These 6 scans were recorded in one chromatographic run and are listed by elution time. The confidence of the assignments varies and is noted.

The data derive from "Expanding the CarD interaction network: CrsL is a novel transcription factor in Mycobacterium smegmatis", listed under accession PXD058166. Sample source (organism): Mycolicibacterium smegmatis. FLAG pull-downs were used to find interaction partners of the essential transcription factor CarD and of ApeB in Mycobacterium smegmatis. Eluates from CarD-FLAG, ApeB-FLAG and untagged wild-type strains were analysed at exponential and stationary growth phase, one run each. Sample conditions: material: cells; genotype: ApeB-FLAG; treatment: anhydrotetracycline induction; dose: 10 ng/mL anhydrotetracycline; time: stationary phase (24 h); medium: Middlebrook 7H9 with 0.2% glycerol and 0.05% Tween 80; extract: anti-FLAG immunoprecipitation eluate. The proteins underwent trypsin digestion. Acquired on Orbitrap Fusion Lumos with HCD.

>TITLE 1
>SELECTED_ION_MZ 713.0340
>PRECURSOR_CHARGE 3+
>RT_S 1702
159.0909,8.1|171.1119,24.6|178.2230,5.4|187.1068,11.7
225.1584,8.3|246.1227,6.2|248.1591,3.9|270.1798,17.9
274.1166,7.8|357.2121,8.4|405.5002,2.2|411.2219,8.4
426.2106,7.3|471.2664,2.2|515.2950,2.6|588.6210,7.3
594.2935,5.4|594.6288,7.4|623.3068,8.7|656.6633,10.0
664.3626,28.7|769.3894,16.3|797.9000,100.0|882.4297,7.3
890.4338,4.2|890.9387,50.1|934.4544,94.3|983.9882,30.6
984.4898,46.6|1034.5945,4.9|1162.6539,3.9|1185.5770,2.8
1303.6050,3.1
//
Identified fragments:
248.1591	y2
411.2219	y3
664.3626	y6
1034.5945	y9
1162.6539	y10
769.3894	y14^2
797.9000	y15^2
890.9387	y16^2
934.4544	y17^2
623.3068	y17^3
983.9882	y18^2
171.1119	b2
270.1798	b3
357.2121	b4
882.4297	y16-NH3^2
187.1068	int(VS)
246.1227	int(SW-CO)
274.1166	int(SW)
159.0909	W immonium
984.4898	y18^2+i
Sequences that fit:
* GIVSWGSGC(+57.02)AQKNKPGVYTK - 99%
PTMs: carbamidomethylation on C9 | Molecular formula: C94H149N27O28S | Precursor mass error: +0.7 ppm | Precursor neutral mass: 2136.080 Da | Peptide ends: one end was not made by the enzyme

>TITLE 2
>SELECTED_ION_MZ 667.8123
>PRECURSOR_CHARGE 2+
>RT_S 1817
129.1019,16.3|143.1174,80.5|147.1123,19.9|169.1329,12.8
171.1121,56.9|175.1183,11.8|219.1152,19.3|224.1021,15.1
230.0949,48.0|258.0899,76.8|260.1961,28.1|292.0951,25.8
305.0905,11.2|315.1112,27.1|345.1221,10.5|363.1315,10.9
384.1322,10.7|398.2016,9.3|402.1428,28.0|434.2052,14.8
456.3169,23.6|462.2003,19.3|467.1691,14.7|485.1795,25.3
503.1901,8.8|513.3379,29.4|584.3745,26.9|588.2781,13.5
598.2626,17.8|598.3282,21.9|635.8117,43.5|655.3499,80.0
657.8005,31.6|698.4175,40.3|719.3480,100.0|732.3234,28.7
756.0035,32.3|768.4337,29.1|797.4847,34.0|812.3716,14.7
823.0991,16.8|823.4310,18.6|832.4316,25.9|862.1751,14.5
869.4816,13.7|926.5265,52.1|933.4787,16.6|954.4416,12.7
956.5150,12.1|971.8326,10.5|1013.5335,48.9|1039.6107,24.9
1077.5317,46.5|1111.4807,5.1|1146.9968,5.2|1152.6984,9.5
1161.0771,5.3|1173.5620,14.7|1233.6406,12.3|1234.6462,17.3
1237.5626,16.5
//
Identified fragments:
175.1183	y1
719.3480	y7
832.4316	y8
933.4787	y9
1077.5317	y11
1237.5626	y12
258.0899	b2
315.1112	b3
402.1428	b4
503.1901	b5
598.3282	y6-CH4SO
655.3499	y7-CH4SO
768.4337	y8-CH4SO
869.4816	y9-CH4SO
956.5150	y10-CH4SO
1013.5335	y11-CH4SO
1173.5620	y12-CH4SO
384.1322	b4-H2O
485.1795	b5-H2O
598.2626	b6-H2O
230.0949	a2
635.8117	prec-CH4SO^2
305.0905	int(C(+57.02)GS)
Sequences that fit:
* PC(+57.02)GSTIGPM(+15.99)TAAR - 95%
PTMs: carbamidomethylation on C2 and oxidation on M9 | Molecular formula: C53H91N17O19S2 | Precursor mass error: -1.4 ppm | Precursor neutral mass: 1333.610 Da | Peptide ends: one end was not made by the enzyme

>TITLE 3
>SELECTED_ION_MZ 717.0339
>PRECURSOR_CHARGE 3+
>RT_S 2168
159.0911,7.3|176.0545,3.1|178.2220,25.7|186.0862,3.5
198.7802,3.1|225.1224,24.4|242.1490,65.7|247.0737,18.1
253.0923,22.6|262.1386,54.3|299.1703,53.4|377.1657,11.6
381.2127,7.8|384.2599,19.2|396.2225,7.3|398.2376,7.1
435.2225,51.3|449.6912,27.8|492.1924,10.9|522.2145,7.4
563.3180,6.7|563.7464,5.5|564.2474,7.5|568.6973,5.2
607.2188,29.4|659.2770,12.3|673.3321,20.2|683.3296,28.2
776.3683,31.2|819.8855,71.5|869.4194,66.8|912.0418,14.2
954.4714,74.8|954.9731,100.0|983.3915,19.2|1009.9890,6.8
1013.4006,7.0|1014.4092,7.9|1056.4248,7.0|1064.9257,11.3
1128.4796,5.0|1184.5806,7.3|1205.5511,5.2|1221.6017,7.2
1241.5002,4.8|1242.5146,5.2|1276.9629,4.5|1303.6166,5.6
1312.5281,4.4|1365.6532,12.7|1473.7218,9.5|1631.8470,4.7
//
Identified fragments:
435.2225	y4
563.3180	y5
1221.6017	y11
1365.6532	y13
683.3296	y13^2
776.3683	y14^2
819.8855	y15^2
869.4194	y16^2
954.4714	y18^2
242.1490	b2
299.1703	b3
1009.9890	y19-NH3^2
225.1224	b2-NH3
186.0862	int(QG)
398.2376	int(QGIV)
159.0911	W immonium
954.9731	y18^2+i
Sequences that fit:
* LQGIVSWGSGC(+57.02)AQKNKPGVY - 90%
PTMs: carbamidomethylation on C11 | Molecular formula: C95H149N27O28S | Precursor mass error: +0.6 ppm | Precursor neutral mass: 2148.080 Da | Peptide ends: one end was not made by the enzyme

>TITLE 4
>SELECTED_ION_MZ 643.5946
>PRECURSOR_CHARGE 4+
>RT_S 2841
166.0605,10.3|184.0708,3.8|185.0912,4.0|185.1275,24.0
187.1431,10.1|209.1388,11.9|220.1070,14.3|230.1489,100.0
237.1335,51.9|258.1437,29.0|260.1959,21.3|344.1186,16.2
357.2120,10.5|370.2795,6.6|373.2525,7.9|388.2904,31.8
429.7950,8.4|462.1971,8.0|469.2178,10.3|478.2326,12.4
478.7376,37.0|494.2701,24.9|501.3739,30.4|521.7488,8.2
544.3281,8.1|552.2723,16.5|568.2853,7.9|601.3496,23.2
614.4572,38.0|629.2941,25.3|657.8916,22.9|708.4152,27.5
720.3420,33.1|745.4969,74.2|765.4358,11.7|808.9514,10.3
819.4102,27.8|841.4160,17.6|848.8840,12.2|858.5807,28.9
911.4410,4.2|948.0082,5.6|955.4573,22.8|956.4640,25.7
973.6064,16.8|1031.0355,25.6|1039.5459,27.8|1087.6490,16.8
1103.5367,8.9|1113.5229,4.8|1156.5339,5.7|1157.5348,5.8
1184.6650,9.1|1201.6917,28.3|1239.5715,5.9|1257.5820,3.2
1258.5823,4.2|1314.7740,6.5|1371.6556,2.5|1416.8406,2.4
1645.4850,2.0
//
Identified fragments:
260.1959	y2
388.2904	y3
501.3739	y4
614.4572	y5
745.4969	y6
373.2525	y6^2
858.5807	y7
429.7950	y7^2
973.6064	y8
1087.6490	y9
544.3281	y9^2
1201.6917	y10
601.3496	y10^2
1314.7740	y11
657.8916	y11^2
708.4152	y12^2
765.4358	y13^2
808.9514	y14^2
1039.5459	y18^2
258.1437	b2
357.2120	b3
494.2701	b4
841.4160	b7
955.4573	b8
478.2326	b8^2
521.7488	b9^2
1156.5339	b10
1257.5820	b11
629.2941	b11^2
370.2795	y3-H2O
1184.6650	y10-NH3
1031.0355	y18-NH3^2
1239.5715	b11-H2O
848.8840	b15-NH3^2
230.1489	a2
185.0912	int(PS)
209.1388	int(VH-CO)
237.1335	int(VH)
344.1186	int(NND)
462.1971	int(PSYN)
956.4640	b8+i
1157.5348	b10+i
1258.5823	b11+i
Sequences that fit:
* (+57.02)-SIVHPSYNSNTLNNDIMLIKLK - 65%
Precursor neutral mass: 2570.349 Da

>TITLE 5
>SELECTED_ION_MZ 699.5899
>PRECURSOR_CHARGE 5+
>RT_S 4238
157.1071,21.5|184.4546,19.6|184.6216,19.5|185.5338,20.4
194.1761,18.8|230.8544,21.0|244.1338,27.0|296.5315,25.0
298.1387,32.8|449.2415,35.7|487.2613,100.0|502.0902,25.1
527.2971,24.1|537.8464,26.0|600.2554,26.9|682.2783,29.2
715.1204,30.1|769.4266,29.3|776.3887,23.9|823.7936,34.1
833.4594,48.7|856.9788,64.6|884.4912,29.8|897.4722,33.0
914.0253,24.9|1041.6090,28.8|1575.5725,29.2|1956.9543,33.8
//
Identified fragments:
487.2613	y5
244.1338	y5^2
897.4722	y9
449.2415	y9^2
856.9788	b16^2
157.1071	y1-H2O
833.4594	y16-H2O^2
298.1387	int(PAE)
Sequences that fit:
* RLAAMLFGIGTLHFLAPKPFDSIVPAELPGSAR isolated at M+1 - 60%
Precursor neutral mass: 3492.913 Da (M+1 peak)

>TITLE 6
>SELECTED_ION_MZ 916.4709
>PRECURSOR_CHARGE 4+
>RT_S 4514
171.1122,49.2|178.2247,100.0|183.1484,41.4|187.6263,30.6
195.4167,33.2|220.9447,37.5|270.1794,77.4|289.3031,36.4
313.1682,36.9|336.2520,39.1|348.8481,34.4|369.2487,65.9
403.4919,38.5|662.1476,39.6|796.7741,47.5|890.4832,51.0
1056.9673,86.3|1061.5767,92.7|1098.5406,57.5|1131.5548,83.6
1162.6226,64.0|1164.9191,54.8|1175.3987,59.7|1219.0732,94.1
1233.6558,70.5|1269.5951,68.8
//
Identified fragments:
1061.5767	y9
1162.6226	y10
1233.6558	y11
890.4832	y16^2
1098.5406	y29^3
1131.5548	y30^3
171.1122	b2
270.1794	b3
369.2487	b4
Sequences that fit:
* AVVVIDDEDRENEGDLIFAAEKATPELVAFMVR isolated at M+1 - 55%
Precursor neutral mass: 3661.854 Da (M+1 peak)